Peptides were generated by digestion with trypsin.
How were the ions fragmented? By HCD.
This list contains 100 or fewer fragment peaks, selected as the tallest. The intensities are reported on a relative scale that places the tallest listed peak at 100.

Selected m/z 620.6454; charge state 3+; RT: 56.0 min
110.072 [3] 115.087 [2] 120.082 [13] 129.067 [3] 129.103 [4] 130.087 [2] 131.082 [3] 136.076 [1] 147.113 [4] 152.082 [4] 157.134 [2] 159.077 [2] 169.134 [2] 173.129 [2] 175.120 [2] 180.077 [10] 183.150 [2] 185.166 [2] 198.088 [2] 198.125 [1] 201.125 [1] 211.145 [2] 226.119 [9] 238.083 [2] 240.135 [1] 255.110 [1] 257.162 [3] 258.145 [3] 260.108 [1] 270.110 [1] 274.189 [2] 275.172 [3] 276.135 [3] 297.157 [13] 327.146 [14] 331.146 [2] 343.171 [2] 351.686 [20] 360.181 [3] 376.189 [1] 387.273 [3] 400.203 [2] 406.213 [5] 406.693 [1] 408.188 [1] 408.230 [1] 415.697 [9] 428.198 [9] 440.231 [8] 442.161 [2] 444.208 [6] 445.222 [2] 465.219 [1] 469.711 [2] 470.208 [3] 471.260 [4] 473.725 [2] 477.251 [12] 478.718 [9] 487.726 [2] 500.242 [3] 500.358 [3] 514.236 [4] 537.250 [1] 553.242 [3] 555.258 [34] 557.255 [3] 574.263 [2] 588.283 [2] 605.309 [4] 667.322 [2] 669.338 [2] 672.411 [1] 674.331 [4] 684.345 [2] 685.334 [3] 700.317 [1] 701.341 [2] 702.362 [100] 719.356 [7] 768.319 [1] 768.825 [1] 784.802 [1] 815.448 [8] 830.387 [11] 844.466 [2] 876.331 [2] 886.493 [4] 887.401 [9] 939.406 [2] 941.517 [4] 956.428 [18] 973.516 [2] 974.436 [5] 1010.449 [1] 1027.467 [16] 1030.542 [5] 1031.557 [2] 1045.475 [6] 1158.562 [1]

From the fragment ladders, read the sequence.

The precursor appears at m/z 620.6454 with charge 3+; its neutral mass is 1858.914 Da.

y ladder from the C-terminus, baseline water + proton = 19.018:
y1 147.113: +128.095 = K
y2 275.172: +128.059 = Q
y3 406.213: +131.041 = M
y4 477.251: +71.038 = A
y5 605.309: +128.058 = Q
y6 702.362: +97.053 = P
y7 815.448: +113.086 = L/I
y8 886.493: +71.045 = A
y9 973.516: +87.023 = S
y10 1030.542: +57.026 = G
Delta (MH+ - last y): 829.38 = a gap, not read here

In the b series, reading runs from the N-terminus and begins at a proton (1.007):
b1 180.077: +179.070 = H with the terminal +42.01
b2 327.146: +147.069 = F
b3 440.231: +113.085 = L/I
b4 555.258: +115.027 = D
b6 830.387: +275.129 = a gap that could be F + Q, or K + M(+15.99)
b7 887.401: +57.014 = G
b8 974.436: +87.035 = S
b9 1045.475: +71.039 = A
b10 1158.562: +113.087 = L/I

So far the sequence reads (+42.01)-HFLD(275.129 Da)GSALPQAMQK, with masses in place of the unread parts. Mass does not tell L from I, so L stands for either.

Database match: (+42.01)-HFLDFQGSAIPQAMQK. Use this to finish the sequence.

FQ accounts for the 275.129 gap (calc. 275.127).
The whole peptide comes to 1858.904 Da, against 1858.914 measured.

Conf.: 99%
Fragment assignments: [(147.113, "y1 +K"), (275.172, "y2 +Q"), (406.213, "y3 +M"), (477.251, "y4 +A"), (605.309, "y5 +Q"), (702.362, "y6 +P"), (351.686, "y6^2+"), (815.448, "y7 +I"), (408.230, "y7^2+"), (886.493, "y8 +A"), (973.516, "y9 +S"), (1030.542, "y10 +G"), (180.077, "b1 +(+42.01)-H"), (327.146, "b2 +F"), (440.231, "b3 +L"), (555.258, "b4 +D"), (830.387, "b6 +FQ"), (415.697, "b6^2+"), (887.401, "b7 +G"), (444.208, "b7^2+"), (974.436, "b8 +S"), (487.726, "b8^2+"), (1045.475, "b9 +A"), (1158.562, "b10 +I"), (129.103, "y1-18"), (130.087, "y1-17"), (257.162, "y2-18"), (258.145, "y2-17"), (588.283, "y5-17"), (685.334, "y6-17"), (343.171, "y6-17^2+"), (537.250, "b4-18"), (406.693, "b6-18^2+"), (956.428, "b8-18"), (478.718, "b8-18^2+"), (1027.467, "b9-18"), (514.236, "b9-18^2+"), (152.082, "a1"), (131.082, "internal SA-28"), (159.077, "internal SA"), (183.150, "internal IP-28"), (198.125, "internal PQ-28"), (211.145, "internal IP"), (226.119, "internal PQ"), (260.108, "internal MQ"), (276.135, "internal FQ"), (297.157, "internal PQA"), (331.146, "internal QAM"), (376.189, "internal FLD"), (428.198, "internal PQAM"), (110.072, "imm H"), (120.082, "imm F")]